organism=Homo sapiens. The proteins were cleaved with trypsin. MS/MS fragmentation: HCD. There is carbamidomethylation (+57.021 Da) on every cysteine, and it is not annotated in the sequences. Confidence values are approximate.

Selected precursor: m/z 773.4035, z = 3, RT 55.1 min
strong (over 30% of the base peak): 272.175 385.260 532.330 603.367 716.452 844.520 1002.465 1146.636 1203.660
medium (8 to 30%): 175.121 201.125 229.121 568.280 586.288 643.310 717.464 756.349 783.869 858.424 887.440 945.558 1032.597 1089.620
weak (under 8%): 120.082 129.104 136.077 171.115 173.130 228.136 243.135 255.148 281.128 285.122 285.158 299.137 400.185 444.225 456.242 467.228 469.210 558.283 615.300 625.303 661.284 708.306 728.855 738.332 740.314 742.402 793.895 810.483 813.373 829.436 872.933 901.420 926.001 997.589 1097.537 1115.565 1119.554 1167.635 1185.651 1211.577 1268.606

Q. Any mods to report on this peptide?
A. Modifications to report: none.

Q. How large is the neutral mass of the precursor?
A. In daltons, 2317.189, from (m/z − 1.00728) × 3.

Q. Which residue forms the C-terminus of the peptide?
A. Arginine (R).

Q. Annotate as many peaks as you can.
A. 120.082 [imm(F)], 171.115 [a(2)], 175.121 [y(1)], 201.125 [internal LD-CO], 228.136 [a(3)], 229.121 [internal LD], 255.148 [y(2)-NH3], 272.175 [y(2)], 285.158 [internal LGGG], 299.137 [internal PGGS], 385.260 [y(3)], 400.185 [b(5)], 469.210 [b(6)-H2O], 532.330 [y(4)], 568.280 [b(7)-H2O], 586.288 [b(7)], 603.367 [y(5)], 625.303 [b(8)-H2O], 643.310 [b(8)], 716.452 [y(6)], 844.520 [y(7)], 887.440 [b(10)], 945.558 [y(8)], 1002.465 [b(11)], 1032.597 [y(9)], 1089.620 [y(10)], 1097.537 [b(12)-H2O], 1146.636 [y(11)], 1185.651 [y(12)-H2O], 1203.660 [y(12)], 1211.577 [b(14)-H2O], 1268.606 [b(15)-H2O]

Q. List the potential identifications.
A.
- TPGGSSVGMLDLGGGSTQIAFLPR (high, 99%)